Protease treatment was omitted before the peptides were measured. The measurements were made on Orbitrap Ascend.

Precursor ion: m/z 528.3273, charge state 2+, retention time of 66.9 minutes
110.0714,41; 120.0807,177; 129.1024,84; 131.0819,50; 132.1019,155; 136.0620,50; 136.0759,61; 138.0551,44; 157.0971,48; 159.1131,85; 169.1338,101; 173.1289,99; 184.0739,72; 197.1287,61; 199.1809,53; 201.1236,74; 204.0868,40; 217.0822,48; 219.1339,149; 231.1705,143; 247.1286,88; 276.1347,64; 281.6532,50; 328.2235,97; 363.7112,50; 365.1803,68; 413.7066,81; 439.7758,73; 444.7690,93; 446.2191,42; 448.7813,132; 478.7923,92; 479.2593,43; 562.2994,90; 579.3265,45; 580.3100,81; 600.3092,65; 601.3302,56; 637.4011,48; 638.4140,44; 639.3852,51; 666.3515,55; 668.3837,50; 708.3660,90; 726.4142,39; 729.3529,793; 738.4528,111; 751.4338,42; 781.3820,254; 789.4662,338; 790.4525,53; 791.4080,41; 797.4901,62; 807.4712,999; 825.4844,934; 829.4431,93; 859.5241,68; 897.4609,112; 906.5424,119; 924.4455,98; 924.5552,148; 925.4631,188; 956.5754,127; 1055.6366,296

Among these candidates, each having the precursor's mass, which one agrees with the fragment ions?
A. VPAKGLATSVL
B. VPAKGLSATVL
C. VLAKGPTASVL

A

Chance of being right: 99%
Peak annotations: y1+ = 132.1019 | y2+ = 231.1705 | y9+ = 859.5241 | y10+ = 956.5754 | y10++ = 478.7923 | b2+ = 197.1287 | b7+ = 637.4011 | b8+ = 738.4528 | b9+ = 825.4844 | b10+ = 924.5552 | b9-H2O+ = 807.4712 | b10-H2O+ = 906.5424 | a2+ = 169.1338 | a9+ = 797.4901